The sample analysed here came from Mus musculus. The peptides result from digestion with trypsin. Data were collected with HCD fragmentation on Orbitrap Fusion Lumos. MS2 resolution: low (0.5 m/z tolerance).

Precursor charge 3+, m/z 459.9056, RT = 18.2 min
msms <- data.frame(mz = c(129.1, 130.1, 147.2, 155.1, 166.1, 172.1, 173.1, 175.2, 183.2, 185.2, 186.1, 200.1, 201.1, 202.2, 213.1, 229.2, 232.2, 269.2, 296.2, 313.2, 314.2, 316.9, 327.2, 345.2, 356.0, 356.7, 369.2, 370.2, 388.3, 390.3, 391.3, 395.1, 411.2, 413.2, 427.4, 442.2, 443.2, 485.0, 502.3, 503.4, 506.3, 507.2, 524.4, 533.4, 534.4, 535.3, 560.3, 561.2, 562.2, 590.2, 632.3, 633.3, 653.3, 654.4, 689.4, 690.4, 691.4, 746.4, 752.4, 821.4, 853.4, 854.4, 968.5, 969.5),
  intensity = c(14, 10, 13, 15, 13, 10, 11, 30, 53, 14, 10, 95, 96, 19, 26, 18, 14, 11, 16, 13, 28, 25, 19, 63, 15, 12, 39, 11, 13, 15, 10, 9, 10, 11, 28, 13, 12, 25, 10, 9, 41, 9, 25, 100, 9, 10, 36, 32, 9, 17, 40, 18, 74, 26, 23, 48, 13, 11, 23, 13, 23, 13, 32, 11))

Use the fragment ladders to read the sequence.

Precursor record: m/z 459.9056 | charge 3+ | neutral mass 1376.695 Da.

Stepping through the y ions from the C-terminus, beginning from water plus a proton (19.018):
y1 175.2: +156.2 = R
y2 232.2: +57.0 = G
y3 369.2: +137.0 = H
y4 506.3: +137.1 = H
y5 653.3: +147.0 = F
y6 752.4: +99.1 = V
y7 853.4: +101.0 = T
y8 968.5: +115.1 = D
Last y -> MH+ (whole peptide): 409.2 = an unresolved gap

b series, read from the N-terminus, beginning at a proton (1.007):
b2 200.1: +199.1 = a gap that could be A + K/Q
b3 313.2: +113.1 = L/I

From b 313.2, y 968.5 and the neutral mass: 97.0 = P

That gives <gap 199.1>LPDTVFHHGR; these steps do not settle the rest. L = Leu or Ile.

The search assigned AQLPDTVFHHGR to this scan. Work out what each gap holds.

199.1: AQ, 199.096 by calculation
Its calculated mass is 1376.695 Da, and the precursor gives 1376.695.

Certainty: 99%
Peak identities: 172.1 a2, 175.2 y1, 185.2 y3 2+, 200.1 b2, 232.2 y2, 296.2 b3-NH3, 313.2 b3, 327.2 y5 2+, 369.2 y3, 370.2 y3 iso1, 427.4 y7 2+, 485.0 y8 2+, 506.3 y4, 533.4 y9 2+, 590.2 y10 2+, 653.3 y5, 654.4 y5 iso1, 752.4 y6, 853.4 y7, 854.4 y7 iso1, 968.5 y8, 969.5 y8 iso1